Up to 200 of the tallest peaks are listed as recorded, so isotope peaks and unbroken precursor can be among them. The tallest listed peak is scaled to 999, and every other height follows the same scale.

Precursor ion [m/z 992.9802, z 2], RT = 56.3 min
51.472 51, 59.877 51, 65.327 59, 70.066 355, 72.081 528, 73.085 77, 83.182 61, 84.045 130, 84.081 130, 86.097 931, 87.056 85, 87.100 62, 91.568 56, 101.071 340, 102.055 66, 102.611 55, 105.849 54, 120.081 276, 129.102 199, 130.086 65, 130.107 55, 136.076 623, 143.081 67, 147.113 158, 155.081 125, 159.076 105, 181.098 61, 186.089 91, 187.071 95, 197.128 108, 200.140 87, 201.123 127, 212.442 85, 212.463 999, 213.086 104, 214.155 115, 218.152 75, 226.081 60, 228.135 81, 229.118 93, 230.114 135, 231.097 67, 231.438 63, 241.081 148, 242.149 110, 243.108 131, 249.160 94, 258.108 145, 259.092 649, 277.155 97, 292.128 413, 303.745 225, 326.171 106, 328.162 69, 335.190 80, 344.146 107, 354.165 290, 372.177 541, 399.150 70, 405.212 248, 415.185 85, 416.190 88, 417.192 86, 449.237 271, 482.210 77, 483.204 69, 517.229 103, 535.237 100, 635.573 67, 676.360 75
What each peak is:
86.10,imm L/I
259.09,b2
136.08,imm Y
372.18,b3
101.07,imm Q
354.17,b3-H2O
120.08,imm F
449.24,y4
405.21,IYQ internal
129.10,y1-H2O
147.11,y1
241.08,b2-H2O
258.11,AGE internal
84.08,imm K-NH3
84.05,imm E-H2O
242.15,IAG internal
517.23,b4-H2O
535.24,b4
87.06,imm N
335.19,y3
676.36,y6
231.10,a2
102.06,a1
130.09,y1-NH3
87.10,imm L/I isotope
130.11,y1-H2O isotope
Likeliest peptide: EEIYQIAGEEFNINSTK
Estimated probability: 0.90
Precursor error: +1.7 ppm
Backbone bonds with an ion: 7 of 16
From protein: DNA polymerase I (polA, A0ABM9MRW5)
Protein positions: 535-551
Species: Fructobacillus tropaeoli

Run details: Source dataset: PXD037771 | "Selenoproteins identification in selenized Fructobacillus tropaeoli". The sample is from Fructobacillus tropaeoli. The protease here was trypsin. The mass spectrometer used was Q Exactive HF, with HCD as the fragmentation method.